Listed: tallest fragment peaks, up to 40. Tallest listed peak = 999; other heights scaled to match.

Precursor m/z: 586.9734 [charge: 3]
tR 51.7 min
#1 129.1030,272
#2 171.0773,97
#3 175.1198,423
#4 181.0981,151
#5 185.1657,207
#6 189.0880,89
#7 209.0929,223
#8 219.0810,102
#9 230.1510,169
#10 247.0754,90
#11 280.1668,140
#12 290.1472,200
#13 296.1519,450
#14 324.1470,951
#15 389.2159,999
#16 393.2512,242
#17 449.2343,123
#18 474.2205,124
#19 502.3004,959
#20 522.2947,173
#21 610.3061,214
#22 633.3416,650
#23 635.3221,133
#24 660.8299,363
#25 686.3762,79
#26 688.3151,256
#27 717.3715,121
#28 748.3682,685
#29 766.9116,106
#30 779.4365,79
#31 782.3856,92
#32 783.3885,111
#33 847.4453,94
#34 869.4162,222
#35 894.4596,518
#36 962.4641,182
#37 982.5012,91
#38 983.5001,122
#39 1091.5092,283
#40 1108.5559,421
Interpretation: EPVITKEDVDMLVDR
Confidence: very strong
Molecular formula: C75H127N19O27S
Mass error: +6.5 ppm
Bonds covered: 13 of 14
Organism: Homo sapiens
Precursor neutral mass: 1757.898 Da
Residues whose order the peaks leave open: E1-P2
Fragment annotation:
| m/z | ion |
|---|---|
| 175.1198 | y1 |
| 290.1472 | y2 |
| 389.2159 | y3 |
| 502.3004 | y4 |
| 633.3416 | y5 |
| 748.3682 | y6 |
| 847.4453 | y7 |
| 962.4641 | y8 |
| 1091.5092 | y9 |
| 610.3061 | y10(2+) |
| 660.8299 | y11(2+) |
| 717.3715 | y12(2+) |
| 766.9116 | y13(2+) |
| 209.0929 | b2-18 |
| 522.2947 | b5-18 |
| 779.4365 | b7-18 |
| 894.4596 | b8-18 |
| 1108.5559 | b10-18 |
| 219.0810 | internal DM-28 |
| 230.1510 | internal TK |
| 247.0754 | internal DM |
| 474.2205 | internal TKED |

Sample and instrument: Source organism: Homo sapiens. The sample was digested using trypsin. Peptides were fragmented with HCD.